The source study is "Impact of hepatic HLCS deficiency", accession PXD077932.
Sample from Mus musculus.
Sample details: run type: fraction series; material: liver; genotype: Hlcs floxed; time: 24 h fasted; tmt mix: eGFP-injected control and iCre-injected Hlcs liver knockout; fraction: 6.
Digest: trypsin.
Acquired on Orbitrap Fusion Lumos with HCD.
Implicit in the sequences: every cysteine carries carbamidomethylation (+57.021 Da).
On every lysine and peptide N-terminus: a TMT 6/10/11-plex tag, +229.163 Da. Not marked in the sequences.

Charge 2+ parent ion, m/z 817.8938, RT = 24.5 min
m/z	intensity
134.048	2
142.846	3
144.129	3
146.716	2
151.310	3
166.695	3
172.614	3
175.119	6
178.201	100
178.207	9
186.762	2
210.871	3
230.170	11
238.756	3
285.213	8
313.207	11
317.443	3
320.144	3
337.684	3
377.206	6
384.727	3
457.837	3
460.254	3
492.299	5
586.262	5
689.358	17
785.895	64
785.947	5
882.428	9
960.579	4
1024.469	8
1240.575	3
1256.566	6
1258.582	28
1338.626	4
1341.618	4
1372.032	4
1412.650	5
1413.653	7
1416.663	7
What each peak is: 175.12: y1, 460.25: y4, 689.36: y6, 1024.47: y9, 1258.58: y11, 377.21: b1, 1240.58: y11-H2O, 882.43: b6-CH4SO, 785.90: precursor-CH4SO 2+, 230.17: whole tag
Peptide: M[+15.9949]PHGYDTQVGER - high
Modifications: oxidation on M1 | Monoisotopic mass: 1633.7721 Da | Bond coverage: 5 of 11 | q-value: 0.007 | Source protein: Iron-sulfur clusters transporter ABCB7, mitochondrial (Abcb7, Q61102) | Location: 594-605